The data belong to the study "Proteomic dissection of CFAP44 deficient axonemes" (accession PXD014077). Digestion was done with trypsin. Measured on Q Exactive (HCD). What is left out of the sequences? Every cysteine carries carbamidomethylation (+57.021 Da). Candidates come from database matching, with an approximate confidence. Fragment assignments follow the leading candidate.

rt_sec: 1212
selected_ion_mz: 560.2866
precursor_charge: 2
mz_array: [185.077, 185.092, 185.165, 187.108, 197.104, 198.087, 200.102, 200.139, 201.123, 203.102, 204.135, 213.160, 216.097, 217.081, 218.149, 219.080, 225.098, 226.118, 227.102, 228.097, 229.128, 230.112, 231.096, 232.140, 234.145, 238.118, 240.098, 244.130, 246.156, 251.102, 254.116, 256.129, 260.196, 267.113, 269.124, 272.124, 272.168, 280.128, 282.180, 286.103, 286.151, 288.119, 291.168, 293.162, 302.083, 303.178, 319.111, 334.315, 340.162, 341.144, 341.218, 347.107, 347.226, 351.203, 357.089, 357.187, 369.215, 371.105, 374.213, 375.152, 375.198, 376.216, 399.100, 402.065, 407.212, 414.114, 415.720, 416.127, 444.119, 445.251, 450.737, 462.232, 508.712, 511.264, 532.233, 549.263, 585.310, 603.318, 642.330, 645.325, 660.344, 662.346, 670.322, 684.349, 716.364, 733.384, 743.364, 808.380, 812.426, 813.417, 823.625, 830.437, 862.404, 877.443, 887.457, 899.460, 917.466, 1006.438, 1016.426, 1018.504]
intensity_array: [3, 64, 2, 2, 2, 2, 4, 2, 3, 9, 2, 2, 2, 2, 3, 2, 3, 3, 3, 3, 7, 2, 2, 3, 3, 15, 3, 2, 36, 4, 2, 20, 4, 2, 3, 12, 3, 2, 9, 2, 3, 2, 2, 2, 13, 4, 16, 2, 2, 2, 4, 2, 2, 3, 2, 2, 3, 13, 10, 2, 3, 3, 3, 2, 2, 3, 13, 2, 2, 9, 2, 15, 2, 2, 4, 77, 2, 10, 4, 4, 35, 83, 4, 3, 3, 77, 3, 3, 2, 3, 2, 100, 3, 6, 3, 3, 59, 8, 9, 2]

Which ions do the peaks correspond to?
246.156 = y2 +AR; 375.198 = y3 +E; 462.232 = y4 +S; 549.263 = y5 +S; 662.346 = y6 +L; 733.384 = y7 +A; 830.437 = y8 +P; 415.720 = y8^2+; 917.466 = y9 +S; 203.102 = b2 +TT; 229.128 = y2-NH3; 357.187 = y3-H2O; 532.233 = y5-NH3; 645.325 = y6-NH3; 812.426 = y8-H2O; 813.417 = y8-NH3; 407.212 = y8-NH3^2+; 899.460 = y9-H2O; 185.092 = b2-H2O; 272.124 = b3-H2O; 201.123 = int. LS; 217.081 = int. SE; 238.118 = int. SPA-H2O; 256.129 = int. SPA; 282.180 = int. PAL; 288.119 = int. SEA; 369.215 = int. SPAL; 375.152 = int. SSEA

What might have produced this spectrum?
{"TTSPALSSEAR": "99%"}